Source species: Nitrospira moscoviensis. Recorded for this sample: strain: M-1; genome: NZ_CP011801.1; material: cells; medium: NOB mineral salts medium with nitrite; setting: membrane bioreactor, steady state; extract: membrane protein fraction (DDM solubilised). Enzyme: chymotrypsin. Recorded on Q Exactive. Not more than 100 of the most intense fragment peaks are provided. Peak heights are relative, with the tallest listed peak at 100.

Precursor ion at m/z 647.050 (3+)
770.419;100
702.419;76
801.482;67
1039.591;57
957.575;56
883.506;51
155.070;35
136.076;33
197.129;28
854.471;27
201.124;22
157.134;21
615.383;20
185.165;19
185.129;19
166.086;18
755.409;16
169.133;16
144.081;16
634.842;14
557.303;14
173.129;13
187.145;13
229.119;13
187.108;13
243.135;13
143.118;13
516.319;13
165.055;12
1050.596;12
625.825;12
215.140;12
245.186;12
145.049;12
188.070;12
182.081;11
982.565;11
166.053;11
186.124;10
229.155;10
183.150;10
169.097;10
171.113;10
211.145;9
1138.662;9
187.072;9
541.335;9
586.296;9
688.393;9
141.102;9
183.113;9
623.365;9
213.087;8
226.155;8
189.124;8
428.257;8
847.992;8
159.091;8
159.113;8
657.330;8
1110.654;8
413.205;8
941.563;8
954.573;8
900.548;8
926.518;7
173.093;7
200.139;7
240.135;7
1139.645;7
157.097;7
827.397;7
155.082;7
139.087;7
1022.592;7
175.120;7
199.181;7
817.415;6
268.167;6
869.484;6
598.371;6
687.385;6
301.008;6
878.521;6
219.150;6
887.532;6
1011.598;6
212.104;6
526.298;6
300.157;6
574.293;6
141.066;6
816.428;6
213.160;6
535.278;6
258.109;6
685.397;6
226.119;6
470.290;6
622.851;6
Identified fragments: 143.118 is internal-AV-CO | 157.097 is internal-VG | 157.134 is a2 | 159.113 is internal-VS-CO | 169.097 is internal-VS-H2O | 171.113 is internal-AV | 173.129 is internal-VT-CO | 183.113 is internal-VT-H2O | 185.129 is b2 | 185.165 is internal-IV-CO | 187.108 is internal-VS | 201.124 is internal-VT | 213.160 is internal-IV | 229.119 is internal-DI | 245.186 is y2 | 470.290 is y9-H2O^2+ | 516.319 is y4 | 541.335 is b5 | 598.371 is b6 | 615.383 is y5 | 685.397 is y6-NH3 | 702.419 is y6 | 770.419 is b8 | 801.482 is y7 | 847.992 is b17^2+ | 869.484 is y17-NH3^2+ | 883.506 is b9 | 900.548 is y8 | 954.573 is a10 | 957.575 is y9 | 982.565 is b10 | 1011.598 is a11 | 1039.591 is b11 | 1138.662 is b12
Interpretation: LAVTRGGDIVGVVSVRDLL
Estimated probability: 0.99
Mods: none
Calculated mass: 1938.1262 Da
Matched intensity: 51%
Bonds covered: 12 of 18
Protein: CBS domain-containing protein (NITMOv2_1735, A0A0K2GB32)
Protein positions: 102-120
Taxon: Nitrospira moscoviensis
Observed mass: 1938.128 Da
Termini: one end was not made by the enzyme
Residues the ladder does not order: L1-A2, V3-R5, G7-D8, R16-D17